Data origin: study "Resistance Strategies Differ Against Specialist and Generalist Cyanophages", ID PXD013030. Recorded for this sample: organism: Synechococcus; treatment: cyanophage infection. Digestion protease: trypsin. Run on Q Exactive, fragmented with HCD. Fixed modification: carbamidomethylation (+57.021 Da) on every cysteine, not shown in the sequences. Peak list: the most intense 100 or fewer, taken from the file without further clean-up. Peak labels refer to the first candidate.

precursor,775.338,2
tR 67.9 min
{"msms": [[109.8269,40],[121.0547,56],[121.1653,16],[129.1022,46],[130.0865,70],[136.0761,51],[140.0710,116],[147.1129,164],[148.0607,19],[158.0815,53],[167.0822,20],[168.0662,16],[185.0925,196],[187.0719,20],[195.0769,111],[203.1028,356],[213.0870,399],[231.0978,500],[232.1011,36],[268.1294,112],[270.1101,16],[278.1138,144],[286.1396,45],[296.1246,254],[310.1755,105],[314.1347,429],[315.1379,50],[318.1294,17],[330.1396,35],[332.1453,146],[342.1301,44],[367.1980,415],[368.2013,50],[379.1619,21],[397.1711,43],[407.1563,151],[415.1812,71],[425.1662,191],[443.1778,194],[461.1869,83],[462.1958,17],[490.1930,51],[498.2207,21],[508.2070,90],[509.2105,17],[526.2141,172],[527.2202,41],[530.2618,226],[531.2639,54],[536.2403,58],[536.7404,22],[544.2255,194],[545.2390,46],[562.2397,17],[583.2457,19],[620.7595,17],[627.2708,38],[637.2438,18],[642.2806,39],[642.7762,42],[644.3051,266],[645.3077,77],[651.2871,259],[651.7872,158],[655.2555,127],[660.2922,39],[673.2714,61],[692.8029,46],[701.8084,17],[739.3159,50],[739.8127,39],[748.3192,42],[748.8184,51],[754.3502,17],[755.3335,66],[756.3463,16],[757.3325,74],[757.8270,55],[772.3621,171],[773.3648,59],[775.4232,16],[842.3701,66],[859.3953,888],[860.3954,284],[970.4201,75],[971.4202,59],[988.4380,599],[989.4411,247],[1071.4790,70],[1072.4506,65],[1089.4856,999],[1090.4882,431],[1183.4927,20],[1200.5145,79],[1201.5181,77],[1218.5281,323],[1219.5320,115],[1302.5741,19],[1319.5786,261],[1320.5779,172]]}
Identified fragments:
1089.4856 y9
859.3953 y7
988.4380 y8
231.0978 b2
1090.4882 y9 isotope
314.1347 b3-H2O
367.1980 y3
213.0870 b2-H2O
203.1028 a2
1218.5281 y10
860.3954 y7 isotope
644.3051 y5
1319.5786 y11
651.2871 y11-H2O 2+
989.4411 y8 isotope
530.2618 y4
544.2255 b5-H2O
443.1778 b4-H2O
1320.5779 y11 isotope
772.3621 y6
147.1129 y1
651.7872 y11-H2O 2+ isotope
332.1453 b3
278.1138 int. NY
1219.5320 y10 isotope
310.1755 y2
461.1869 b4
1200.5145 y10-H2O
645.3077 y5 isotope
1201.5181 y10-H2O isotope
970.4201 y8-H2O
1071.4790 y9-H2O
130.0865 y1-NH3
755.3335 y6-NH3
842.3701 y7-NH3
1072.4506 y9-NH3
673.2714 b6-H2O
773.3648 y6 isotope
971.4202 y8-H2O isotope
536.2403 y9-H2O 2+
531.2639 y4 isotope
136.0761 imm Y
315.1379 b3-H2O isotope
368.2013 y3 isotope
129.1022 y1-H2O
660.2922 y11 2+
232.1011 b2 isotope
330.1396 int. SQN
536.7404 y9-H2O 2+ isotope
701.8084 y12-H2O 2+
318.1294 int. TES
562.2397 b5
Peptide candidates:
  ETTETESQNYGYK: 99%
Mods: none
Formula: C65H96N16O28
Calculated monoisotopic mass: 1548.6580 Da
Intensity explained: 78%
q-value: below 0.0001
Neutral mass: 1548.661 Da
Residues whose order the peaks leave open: E1-T2